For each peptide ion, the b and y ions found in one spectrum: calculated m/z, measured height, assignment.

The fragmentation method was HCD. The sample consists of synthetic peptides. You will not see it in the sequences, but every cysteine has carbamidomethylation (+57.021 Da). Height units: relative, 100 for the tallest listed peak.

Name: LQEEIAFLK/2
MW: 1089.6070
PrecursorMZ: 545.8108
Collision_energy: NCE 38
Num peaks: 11
147.113 71 y1
242.150 64 b2
260.197 79 y2
371.193 8 b3
407.265 76 y3
478.302 100 y4
500.235 8 b4
591.386 42 y5
720.429 35 y6
849.472 76 y7
977.530 12 y8

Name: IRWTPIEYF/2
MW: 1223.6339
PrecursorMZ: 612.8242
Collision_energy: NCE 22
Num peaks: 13
166.086 31 y1
270.192 2 b2
327.690 2 b5²⁺
329.150 53 y2
384.232 1 b6²⁺
448.753 20 b7²⁺
458.192 6 y3
530.285 38 b8²⁺
557.319 17 b4
668.329 13 y5
767.456 28 b6
896.499 100 b7
1059.562 34 b8

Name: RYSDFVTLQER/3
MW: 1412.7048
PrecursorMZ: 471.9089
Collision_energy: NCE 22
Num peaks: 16
175.119 3 y1
273.156 6 y4²⁺
304.162 6 y2
323.680 16 y5²⁺
335.153 2 b5²⁺
373.214 3 y6²⁺
384.687 3 b6²⁺
432.220 40 y3
435.211 13 b7²⁺
522.231 26 b4
545.304 32 y4
646.352 100 y5
669.299 100 b5
745.420 6 y6
768.367 31 b6
869.415 9 b7

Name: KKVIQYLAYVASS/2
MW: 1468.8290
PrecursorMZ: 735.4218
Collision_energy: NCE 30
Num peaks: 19
106.050 15 y1
193.082 100 y2
257.197 7 b2
264.119 21 y3
356.266 11 b3
363.187 11 y4
469.350 17 b4
472.800 33 b8²⁺
554.332 88 b9²⁺
597.408 23 b5
603.866 52 b10²⁺
639.384 29 b11²⁺
682.900 14 b12²⁺
760.472 27 b6
873.556 33 b7
944.593 67 b8
1107.656 98 b9
1206.724 63 b10
1277.762 37 b11

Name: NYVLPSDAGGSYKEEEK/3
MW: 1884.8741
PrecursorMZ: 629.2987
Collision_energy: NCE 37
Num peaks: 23
147.113 26 y1
276.155 27 y2
278.114 97 b2
377.182 100 b3
405.198 10 y3
413.203 7 y6²⁺
490.266 2 b4
513.741 8 y9²⁺
534.241 22 y4
549.259 16 y10²⁺
606.773 14 y11²⁺
650.289 30 y12²⁺
662.336 22 y5
698.815 94 y13²⁺
755.357 16 y14²⁺
825.399 15 y6
912.431 12 y7
969.452 23 y8
1026.474 52 y9
1097.511 33 y10
1212.538 26 y11
1299.570 38 y12
1396.623 16 y13

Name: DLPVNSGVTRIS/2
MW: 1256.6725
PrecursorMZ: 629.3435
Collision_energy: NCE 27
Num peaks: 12
229.118 4 b2
326.171 5 b3
425.239 2 b4
476.283 4 y4
515.288 100 y10²⁺
539.282 1 b5
575.351 2 y5
632.373 9 y6
719.405 14 y7
833.448 26 y8
932.516 5 y9
1029.569 15 y10

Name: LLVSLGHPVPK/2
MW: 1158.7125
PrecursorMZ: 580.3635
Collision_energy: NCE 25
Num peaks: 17
147.113 8 y1
227.175 95 b2
244.166 46 y2
326.244 16 b3
413.276 10 b4
417.745 15 y8²⁺
440.287 25 y4
467.279 93 y9²⁺
523.821 28 y10²⁺
526.360 3 b5
577.346 10 y5
634.367 54 y6
720.440 17 b7
747.451 21 y7
834.483 100 y8
916.561 47 b9
933.552 97 y9